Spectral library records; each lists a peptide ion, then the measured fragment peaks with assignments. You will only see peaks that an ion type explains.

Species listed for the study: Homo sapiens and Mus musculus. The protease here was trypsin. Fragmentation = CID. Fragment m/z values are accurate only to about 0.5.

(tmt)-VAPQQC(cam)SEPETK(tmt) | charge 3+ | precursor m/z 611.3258
352.25 100 y4²⁺
359.24 3 y1-NH3
376.23 13 y1
400.31 15 b2
401.17 2 b2 13C
416.80 3 y5²⁺
457.24 58 b6²⁺
477.36 22 y2
478.44 1 y2 13C
500.82 5 b7²⁺
556.27 57 b8-H2O²⁺
565.31 28 b8²⁺
588.30 3 y3-H2O
625.33 6 b4
685.45 7 y4-H2O
703.49 97 y4
704.37 15 y4 13C
728.97 7 b11²⁺
753.42 8 b5
754.59 1 b5 13C
832.39 4 y5
913.46 10 b6
914.31 2 b6 13C
919.54 4 y6
1000.52 4 b7
Match confidence: 99%

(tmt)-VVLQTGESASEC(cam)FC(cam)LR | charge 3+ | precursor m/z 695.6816
288.13 12 y2
428.30 8 b2
448.25 39 y3
522.43 18 b8²⁺
541.51 21 b3
548.79 100 b9-H2O²⁺
557.79 9 b9²⁺
565.30 13 y9²⁺
592.51 11 b10-H2O²⁺
595.32 30 y4
601.62 36 b10²⁺
652.34 8 b4-NH3
657.02 22 b11-H2O²⁺
669.22 43 b4
746.11 7 b12²⁺
755.23 47 y5
756.20 13 y5 13C
770.28 13 b5
819.36 12 b13²⁺
899.52 28 b14²⁺
956.37 41 b15²⁺ or b7
971.34 60 y7
972.51 15 y7 13C
1043.47 10 b8
1114.60 10 b9
Match confidence: 99%

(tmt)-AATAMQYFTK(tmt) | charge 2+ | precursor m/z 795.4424
273.19 14 a1
301.28 52 b1
372.30 34 b2
376.27 27 y1
445.16 12 a3
455.39 22 b3-H2O
473.31 67 b3
477.31 26 y2
526.24 19 b4-H2O
544.32 86 b4
607.45 20 y3-NH3
610.09 12 y8²⁺
624.35 91 y3
675.33 79 b5
786.59 100 p-H2O²⁺
803.40 58 b6
898.54 15 y5-NH3
915.48 73 y5
966.47 52 b7
967.35 10 b7 13C
1046.64 45 y6
1047.66 12 y6 13C
1113.55 55 b8
1117.68 62 y7
1214.56 27 b9
1218.61 21 y8
1219.73 15 y8 13C
Match confidence: 99%

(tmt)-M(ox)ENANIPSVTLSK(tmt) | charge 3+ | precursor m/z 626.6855
376.27 32 y1
459.73 14 b6²⁺
463.30 74 y2
464.42 6 y2 13C
471.75 12 y7-H2O²⁺
480.75 22 y7²⁺
576.33 10 y3
592.30 29 a3 or b9-H2O²⁺
642.70 16 b10-H2O²⁺
651.71 11 b10²⁺
659.40 2 y4-H2O
677.43 17 y4
678.43 4 y4 13C
699.45 100 b11-H2O²⁺
708.37 11 b11²⁺
751.38 3 y12²⁺
752.02 45 b12²⁺
805.39 6 b5
863.58 3 y6
918.42 36 b6
919.51 5 b6 13C
960.60 7 y7
961.59 3 y7 13C
Match confidence: 99%

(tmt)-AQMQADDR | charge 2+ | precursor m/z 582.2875
175.11 10 y1
290.19 51 y2
301.25 3 b1
429.14 4 b2
560.18 3 b3
573.47 9 p-H2O²⁺
688.38 7 b4
759.39 5 b5
863.29 4 y7
874.41 100 b6
875.47 5 b6 13C
989.49 20 b7
Match confidence: 99%

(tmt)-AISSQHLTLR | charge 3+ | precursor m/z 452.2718
175.13 8 y1
288.27 6 y2
320.26 60 y5²⁺
389.26 69 y3
390.22 8 y3 13C
418.87 8 y7-H2O²⁺ or b6-NH3²⁺
427.40 100 b6²⁺
446.49 86 p-H2O³⁺
483.84 40 b7²⁺
501.29 16 b3
502.32 95 y4
503.35 24 y4 13C
525.38 13 b8-H2O²⁺
534.26 10 b8²⁺
570.35 8 b4-H2O
571.28 2 b4-H2O 13C
581.93 9 b9-H2O²⁺
588.31 17 b4
589.34 4 b4 13C
639.37 54 y5
640.34 8 y5 13C
698.42 8 b5-H2O
716.37 69 b5
717.38 20 b5 13C
853.35 2 b6
Match confidence: 99%